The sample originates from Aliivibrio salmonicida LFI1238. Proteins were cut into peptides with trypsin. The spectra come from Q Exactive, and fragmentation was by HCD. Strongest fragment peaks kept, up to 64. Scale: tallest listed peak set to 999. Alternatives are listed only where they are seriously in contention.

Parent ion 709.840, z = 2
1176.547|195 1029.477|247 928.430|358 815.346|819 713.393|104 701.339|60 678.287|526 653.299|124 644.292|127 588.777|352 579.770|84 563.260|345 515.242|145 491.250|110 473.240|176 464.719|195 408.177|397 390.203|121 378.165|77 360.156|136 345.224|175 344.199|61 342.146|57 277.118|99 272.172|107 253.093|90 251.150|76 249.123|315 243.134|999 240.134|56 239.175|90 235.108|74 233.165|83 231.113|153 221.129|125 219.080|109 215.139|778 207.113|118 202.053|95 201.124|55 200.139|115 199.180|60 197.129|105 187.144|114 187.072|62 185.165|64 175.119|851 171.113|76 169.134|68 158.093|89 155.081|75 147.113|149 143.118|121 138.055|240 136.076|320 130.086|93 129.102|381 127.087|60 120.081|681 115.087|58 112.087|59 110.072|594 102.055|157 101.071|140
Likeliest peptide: IEFTLHDC[Carbamidomethyl]LDR (confidence 99%)
Mods: carbamidomethylation on C8
Elemental formula: C61H95N17O20S
Monoisotopic mass: 1417.6660 Da
Share of listed intensity explained: 73%
Protein match: Threonine--tRNA ligase (thrS, B6EN34)
Protein positions: 466-476
Organism: Aliivibrio salmonicida
Measured neutral mass: 1417.665 Da
Interpreted peaks:
m/z 102.055: imm(E)
m/z 110.072: imm(H)
m/z 112.087: imm(R-NH3)
m/z 120.081: imm(F)
m/z 158.093: y1-NH3
m/z 175.119: y1
m/z 215.139: a2
m/z 221.129: int FT-CO
m/z 231.113: int FT-H2O
m/z 243.134: b2
m/z 249.123: int FT
m/z 251.150: int LH
m/z 253.093: int HD
m/z 277.118: int EF
m/z 360.156: int EFT-H2O
m/z 378.165: int EFT
m/z 390.203: b3
m/z 408.177: y6 2+
m/z 464.719: y7 2+
m/z 473.240: b4-H2O
m/z 491.250: b4
m/z 515.242: y8 2+
m/z 563.260: y4
m/z 579.770: y9-H2O 2+
m/z 588.777: y9 2+
m/z 644.292: y10-H2O 2+
m/z 653.299: y10 2+
m/z 678.287: y5
m/z 815.346: y6
m/z 928.430: y7
m/z 1029.477: y8
m/z 1176.547: y9